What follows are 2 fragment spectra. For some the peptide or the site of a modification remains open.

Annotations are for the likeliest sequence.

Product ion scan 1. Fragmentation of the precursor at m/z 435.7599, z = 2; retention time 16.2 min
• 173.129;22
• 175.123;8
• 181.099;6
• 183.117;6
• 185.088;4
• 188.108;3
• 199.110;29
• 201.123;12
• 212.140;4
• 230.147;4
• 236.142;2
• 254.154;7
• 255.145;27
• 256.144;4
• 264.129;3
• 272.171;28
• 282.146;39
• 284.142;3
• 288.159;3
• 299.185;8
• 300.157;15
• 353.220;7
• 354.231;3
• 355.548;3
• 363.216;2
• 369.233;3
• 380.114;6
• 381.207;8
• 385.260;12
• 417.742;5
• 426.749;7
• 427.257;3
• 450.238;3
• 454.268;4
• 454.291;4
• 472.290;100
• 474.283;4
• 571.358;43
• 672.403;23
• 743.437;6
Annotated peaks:
mz,ion
173.13,internal-LS-CO
201.12,internal-LS
255.15,y2-NH3
272.17,y2
282.15,b3-H2O
300.16,b3
381.21,b4-H2O
426.75,p-H2O^2
472.29,y4
571.36,y5
Sequence: LADVLSPR (prob. 75%)
Measured neutral mass: 869.505 Da

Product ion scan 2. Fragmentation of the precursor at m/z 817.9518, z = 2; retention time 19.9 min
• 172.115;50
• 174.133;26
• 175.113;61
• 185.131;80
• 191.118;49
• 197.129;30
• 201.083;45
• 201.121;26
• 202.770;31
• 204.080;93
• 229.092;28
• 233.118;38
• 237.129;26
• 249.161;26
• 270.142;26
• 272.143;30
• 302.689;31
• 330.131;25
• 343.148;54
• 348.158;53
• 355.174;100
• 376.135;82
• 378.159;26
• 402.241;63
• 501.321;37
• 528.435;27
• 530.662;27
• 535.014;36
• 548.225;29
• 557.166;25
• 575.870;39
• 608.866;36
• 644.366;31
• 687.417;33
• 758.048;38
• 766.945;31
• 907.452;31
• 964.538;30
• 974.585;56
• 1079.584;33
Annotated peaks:
mz,ion
201.08,b2
201.12,y2-NH3
348.16,b3
548.23,b5
608.87,y11^2
974.59,y9
Sequence: AEFAEISKLVTDLAK (prob. 90%)
Calculated monoisotopic mass: 1633.8927 Da | Explained intensity: 15% | Measured neutral mass: 1633.889 Da | Residues whose order the peaks leave open: A1-E2, S7-K15

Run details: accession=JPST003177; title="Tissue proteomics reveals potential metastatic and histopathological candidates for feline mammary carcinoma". Experimental condition: organism: Felis catus; health: feline mammary carcinoma. The peptides result from digestion with trypsin.